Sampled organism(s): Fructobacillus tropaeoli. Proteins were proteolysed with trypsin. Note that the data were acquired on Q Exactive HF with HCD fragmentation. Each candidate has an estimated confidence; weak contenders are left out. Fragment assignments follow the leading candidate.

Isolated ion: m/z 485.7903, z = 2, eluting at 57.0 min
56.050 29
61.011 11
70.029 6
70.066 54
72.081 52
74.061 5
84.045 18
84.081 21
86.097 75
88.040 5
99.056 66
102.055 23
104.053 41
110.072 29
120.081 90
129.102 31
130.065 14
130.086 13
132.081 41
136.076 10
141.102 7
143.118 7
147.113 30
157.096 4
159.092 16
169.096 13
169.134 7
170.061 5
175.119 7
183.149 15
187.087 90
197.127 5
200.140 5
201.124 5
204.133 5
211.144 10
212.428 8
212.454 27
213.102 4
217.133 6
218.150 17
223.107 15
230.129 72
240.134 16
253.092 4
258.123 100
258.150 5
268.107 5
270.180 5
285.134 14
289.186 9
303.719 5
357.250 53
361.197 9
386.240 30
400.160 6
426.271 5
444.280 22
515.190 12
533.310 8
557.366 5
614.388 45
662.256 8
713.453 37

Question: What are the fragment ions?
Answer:
- y1, 147.11
- y3, 357.25
- y4, 444.28
- y5, 557.37
- y6, 614.39
- y7, 713.45
- b2, 258.12
- y1-H2O, 129.10
- y1-NH3, 130.09
- y4-H2O, 426.27
- y5-H2O 2+, 270.18
- a2, 230.13
- internal VG, 157.10
- internal PI-CO, 183.15
- internal LS, 201.12
- internal PI, 211.14
- P immonium, 70.07
- V immonium, 72.08
- K-NH3 immonium, 84.08
- L/I immonium, 86.10
- W immonium, 159.09

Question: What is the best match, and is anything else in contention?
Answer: AWVGLSPIK, 99%
Probably mixed in: FHDDFMEFPAAK/3 at m/z 485.55, with y2 218.15, b2 285.13, y3 289.19, y4 386.24, b3 400.16, b4 515.19, y5 533.31, b5 662.26